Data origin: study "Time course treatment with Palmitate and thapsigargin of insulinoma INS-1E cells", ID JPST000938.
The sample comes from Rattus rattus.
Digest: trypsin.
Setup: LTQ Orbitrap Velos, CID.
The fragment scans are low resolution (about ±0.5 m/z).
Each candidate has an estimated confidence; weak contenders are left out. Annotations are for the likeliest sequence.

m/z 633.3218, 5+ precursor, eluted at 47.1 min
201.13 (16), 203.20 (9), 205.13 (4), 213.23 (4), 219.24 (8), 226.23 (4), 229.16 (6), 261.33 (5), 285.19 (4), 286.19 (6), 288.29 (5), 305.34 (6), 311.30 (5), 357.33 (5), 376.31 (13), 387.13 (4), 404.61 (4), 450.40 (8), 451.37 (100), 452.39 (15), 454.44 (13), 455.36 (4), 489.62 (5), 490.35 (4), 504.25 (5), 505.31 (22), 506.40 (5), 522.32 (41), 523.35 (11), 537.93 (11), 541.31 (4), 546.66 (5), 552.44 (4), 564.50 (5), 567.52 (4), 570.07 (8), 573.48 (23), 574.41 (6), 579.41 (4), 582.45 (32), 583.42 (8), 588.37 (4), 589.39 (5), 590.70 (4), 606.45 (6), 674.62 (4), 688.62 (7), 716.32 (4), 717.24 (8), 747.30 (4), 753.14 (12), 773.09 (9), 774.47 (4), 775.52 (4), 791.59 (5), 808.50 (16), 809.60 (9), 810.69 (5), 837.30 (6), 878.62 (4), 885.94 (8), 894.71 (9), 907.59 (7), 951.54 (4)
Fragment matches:
451.37 y1 +K[iTRAQ8plex]
226.23 y1²⁺
522.32 y2 +A
773.09 y11²⁺
894.71 y14²⁺ +DGA
376.31 b1 +[iTRAQ8plex]-A
505.31 b2 +E
907.59 b6
454.44 b6²⁺
582.45 b9²⁺ +ANA
774.47 b13²⁺
588.37 b3-H2O
808.50 b5 or y12²⁺
452.39 y1 iso1
506.40 b2 iso1
523.35 y2 iso1
Putative peptide: [iTRAQ8plex]-AETSDVANAVLDGADC[Carbamidomethyl]IM[Oxidation]LSGETAK[iTRAQ8plex]
Confidence: probable
Could also be: none
Modified residues: an iTRAQ 8-plex tag on the N-terminus, carbamidomethylation on C16, oxidation on M18 and an iTRAQ 8-plex tag on K25; Calculated mass: 3161.5682 Da; Backbone bonds with an ion: 9 of 24; Neutral mass: 3161.573 Da